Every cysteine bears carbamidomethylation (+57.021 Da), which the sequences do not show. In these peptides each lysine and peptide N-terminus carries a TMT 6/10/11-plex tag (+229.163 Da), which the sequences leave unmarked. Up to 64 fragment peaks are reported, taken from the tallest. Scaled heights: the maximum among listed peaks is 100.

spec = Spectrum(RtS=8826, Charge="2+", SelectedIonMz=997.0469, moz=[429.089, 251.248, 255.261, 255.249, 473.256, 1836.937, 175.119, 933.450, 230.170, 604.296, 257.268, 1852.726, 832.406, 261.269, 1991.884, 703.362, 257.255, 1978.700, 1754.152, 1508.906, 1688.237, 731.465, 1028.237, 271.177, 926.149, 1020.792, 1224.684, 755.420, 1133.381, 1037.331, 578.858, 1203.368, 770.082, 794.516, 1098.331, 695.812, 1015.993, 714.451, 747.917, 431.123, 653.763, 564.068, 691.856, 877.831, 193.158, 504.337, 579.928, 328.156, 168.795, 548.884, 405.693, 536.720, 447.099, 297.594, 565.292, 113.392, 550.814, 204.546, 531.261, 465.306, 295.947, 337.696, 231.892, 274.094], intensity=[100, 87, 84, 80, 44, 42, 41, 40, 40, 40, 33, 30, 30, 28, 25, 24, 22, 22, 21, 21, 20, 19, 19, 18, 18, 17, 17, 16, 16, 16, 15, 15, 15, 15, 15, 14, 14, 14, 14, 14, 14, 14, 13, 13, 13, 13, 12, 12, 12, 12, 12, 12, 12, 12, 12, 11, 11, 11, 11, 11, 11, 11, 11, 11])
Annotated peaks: 473.256 is b3, 175.119 is y1, 933.450 is b7, 230.170 is intact tag, 604.296 is b4, 832.406 is b6, 703.362 is b5, 271.177 is y2-NH3
Matches:
1) GGEMVETLTVGSTTLIR (prob. 90%)
Elemental formula: C82[13C]4H150N21[15N]O29S | Precursor mass error: +1.4 ppm | Share of listed intensity explained: 19% | Backbone bonds with an ion: 6 of 16 | Protein: Fatty acid-binding protein, liver-type (A0A3Q2GN34) | Residues: 105-121

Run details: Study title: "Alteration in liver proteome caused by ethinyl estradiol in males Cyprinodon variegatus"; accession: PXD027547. Source organism: Cyprinodon variegatus. The study asks how the synthetic estrogen ethinyl estradiol changes the liver proteome of adult male sheepshead minnow. Fish were exposed to 100 ng/L ethinyl estradiol or a DMSO solvent control for 7 days. Five pools per treatment, each of three fish, were labelled in one TMT10-plex set and split into 8 fractions. Sample conditions: run type: fraction series; material: liver; sex: male; TMT mix: 5 ethinyl estradiol 100 ng/L pools and 5 solvent control (DMSO) pools; time: 7 days exposure. The proteins underwent trypsin digestion. Acquired on LTQ Orbitrap Elite.